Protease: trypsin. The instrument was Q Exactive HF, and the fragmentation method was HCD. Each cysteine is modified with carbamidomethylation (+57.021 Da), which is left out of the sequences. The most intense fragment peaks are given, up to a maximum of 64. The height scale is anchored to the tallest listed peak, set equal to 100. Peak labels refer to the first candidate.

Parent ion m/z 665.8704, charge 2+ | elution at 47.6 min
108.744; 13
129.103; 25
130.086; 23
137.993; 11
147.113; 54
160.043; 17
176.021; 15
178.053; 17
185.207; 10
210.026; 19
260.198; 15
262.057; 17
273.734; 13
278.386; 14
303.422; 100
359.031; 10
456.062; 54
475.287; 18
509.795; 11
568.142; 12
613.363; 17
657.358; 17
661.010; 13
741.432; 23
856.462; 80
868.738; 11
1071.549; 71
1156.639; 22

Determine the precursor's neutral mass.
With 1.00728 as the proton mass, (m/z − 1.00728) × 2 = 1329.726 Da.

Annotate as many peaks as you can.
147.113 (y1) | 260.198 (y2) | 475.287 (y4) | 613.363 (b5) | 741.432 (b6) | 856.462 (b7) | 1071.549 (b9) | 129.103 (y1-H2O) | 130.086 (y1-NH3) | 1156.639 (y10-H2O) | 657.358 (precursor-NH3(2+))

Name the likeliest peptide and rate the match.
RLETLQDTNIK
Assignment confidence: near certain, 99%

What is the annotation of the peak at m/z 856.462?
Peak m/z 856.462 -> b7: the first 7 residues (RLETLQD), charge 1+.

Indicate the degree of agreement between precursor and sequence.
Against the calculated m/z of 665.8699, the error is +0.8 ppm.